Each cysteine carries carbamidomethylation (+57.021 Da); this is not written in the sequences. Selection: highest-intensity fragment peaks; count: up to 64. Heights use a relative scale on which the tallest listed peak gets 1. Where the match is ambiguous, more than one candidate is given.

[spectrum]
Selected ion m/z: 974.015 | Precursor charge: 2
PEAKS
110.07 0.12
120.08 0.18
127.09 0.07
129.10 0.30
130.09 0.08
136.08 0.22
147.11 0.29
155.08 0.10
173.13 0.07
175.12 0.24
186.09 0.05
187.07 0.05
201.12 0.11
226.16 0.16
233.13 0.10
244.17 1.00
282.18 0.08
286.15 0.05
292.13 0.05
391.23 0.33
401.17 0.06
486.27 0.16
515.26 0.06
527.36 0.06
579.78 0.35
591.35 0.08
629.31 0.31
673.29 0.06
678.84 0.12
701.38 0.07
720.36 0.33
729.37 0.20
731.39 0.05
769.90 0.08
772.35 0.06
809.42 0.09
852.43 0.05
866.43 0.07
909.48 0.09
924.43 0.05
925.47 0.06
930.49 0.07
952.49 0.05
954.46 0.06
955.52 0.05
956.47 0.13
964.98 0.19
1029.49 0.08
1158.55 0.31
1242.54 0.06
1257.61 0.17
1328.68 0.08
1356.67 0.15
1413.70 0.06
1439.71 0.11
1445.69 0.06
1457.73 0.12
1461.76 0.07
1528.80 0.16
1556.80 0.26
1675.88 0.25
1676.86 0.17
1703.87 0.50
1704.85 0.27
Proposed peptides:
#1 ERVTPPEGYEVVTVFPK (95%)
Formula: C90H139N21O27; Cleavages seen: 12 of 16; Protein: PDZ and LIM domain protein 1 (PDLIM1, O00151); Precursor neutral mass: 1946.015 Da; Order not shown by the fragments: E1-R2, V3-T4, P5-E7
Annotation:
* 147.11 = y1
* 244.17 = y2
* 391.23 = y3
* 591.35 = y5
* 1461.76 = y13
* 731.39 = y13++
* 286.15 = b2
* 486.27 = b4
* 809.42 = b7
* 866.43 = b8
* 515.26 = b9++
* 1158.55 = b10
* 579.78 = b10++
* 1257.61 = b11
* 629.31 = b11++
* 1356.67 = b12
* 678.84 = b12++
* 1457.73 = b13
* 729.37 = b13++
* 1556.80 = b14
* 1703.87 = b15
* 852.43 = b15++
* 129.10 = y1-H2O
* 130.09 = y1-NH3
* 226.16 = y2-H2O
* 1439.71 = b13-H2O
* 720.36 = b13-H2O++
* 769.90 = b14-H2O++
* 1328.68 = a12
* 1528.80 = a14
* 1675.88 = a15
* 173.13 = VT-CO internal
* 187.07 = EG internal
* 201.12 = VT internal
* 673.29 = PPEGYE internal
* 120.08 = immonium F
* 136.08 = immonium Y

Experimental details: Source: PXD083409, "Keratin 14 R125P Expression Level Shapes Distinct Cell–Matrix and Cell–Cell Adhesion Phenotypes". organism=Homo sapiens. Recorded for this sample: material: integrin adhesion complexes from keratinocytes; time: 72 h culture; extract: DTBP-crosslinked integrin adhesion complex isolation, in-gel trypsin digestion. The protein sample was treated with trypsin for digestion. Instrument: Q Exactive HF.